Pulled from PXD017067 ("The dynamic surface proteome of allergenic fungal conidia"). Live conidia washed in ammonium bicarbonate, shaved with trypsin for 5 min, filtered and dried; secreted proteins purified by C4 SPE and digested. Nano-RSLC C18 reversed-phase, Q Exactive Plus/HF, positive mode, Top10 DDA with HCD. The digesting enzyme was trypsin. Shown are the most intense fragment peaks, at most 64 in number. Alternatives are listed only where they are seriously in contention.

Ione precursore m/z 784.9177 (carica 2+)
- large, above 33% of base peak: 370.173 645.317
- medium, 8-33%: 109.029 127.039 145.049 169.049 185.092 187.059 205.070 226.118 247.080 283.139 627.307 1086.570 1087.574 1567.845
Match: SPANLGLATVPQTDGK
Certainty: fairly high, 90%
Also possible: -
Modifications: none | Formula: C67H113N19O24 | Monoisotopic mass: 1567.8206 Da | Precursor mass error: +0.2 ppm | Bonds covered: 4 of 15 | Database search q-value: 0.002 | Source protein: ATP citrate synthase (AFUA_6G10660, Q4WM98) | Observed mass: 1567.821 Da | Residues whose order the peaks leave open: S1-P2, A3-N4, G6-V10, P11-K16
Assignments:
mz,ion
185.092,b2
226.118,internal PQ
283.139,internal PAN
370.173,b4
627.307,y6-H2O
645.317,y6
1086.570,y11
1087.574,y11 13C